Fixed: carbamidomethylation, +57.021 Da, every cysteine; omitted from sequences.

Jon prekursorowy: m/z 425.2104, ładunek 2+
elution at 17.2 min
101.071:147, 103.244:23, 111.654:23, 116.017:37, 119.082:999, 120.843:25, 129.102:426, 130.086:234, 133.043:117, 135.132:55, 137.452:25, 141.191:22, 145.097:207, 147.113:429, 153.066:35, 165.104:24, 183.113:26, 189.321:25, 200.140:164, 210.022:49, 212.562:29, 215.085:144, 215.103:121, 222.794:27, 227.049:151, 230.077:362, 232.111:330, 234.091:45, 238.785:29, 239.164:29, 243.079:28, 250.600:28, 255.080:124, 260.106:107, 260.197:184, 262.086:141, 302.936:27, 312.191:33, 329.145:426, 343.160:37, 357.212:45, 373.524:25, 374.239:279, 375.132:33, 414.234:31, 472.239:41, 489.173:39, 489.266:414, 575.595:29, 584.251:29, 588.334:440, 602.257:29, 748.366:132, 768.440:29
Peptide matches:
1. TCVDNLK	99%
Formula: C34H60N10O13S
Monoisotopic mass: 848.4062 Da
Backbone bonds with an ion: 6 of 6
Precursor neutral mass: 848.406 Da
Matched peaks:
ion	m/z
y1-H2O	129.10
y1-NH3	130.09
C(cam) immonium	133.04
y1	147.11
a2	234.09
y2	260.20
b2	262.09
int. VDN	329.15
int. DNL	343.16
y3-NH3	357.21
y3	374.24
int. CVD	375.13
y4-NH3	472.24
int. CVDN	489.17
y4	489.27
y5	588.33
y6	748.37

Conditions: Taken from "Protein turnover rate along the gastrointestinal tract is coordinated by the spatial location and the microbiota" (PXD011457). Organism(s): Mus musculus. Sample conditions: fraction: SAX fraction pH 11. The peptides come from proteins digested with trypsin. Fragmentation type: HCD.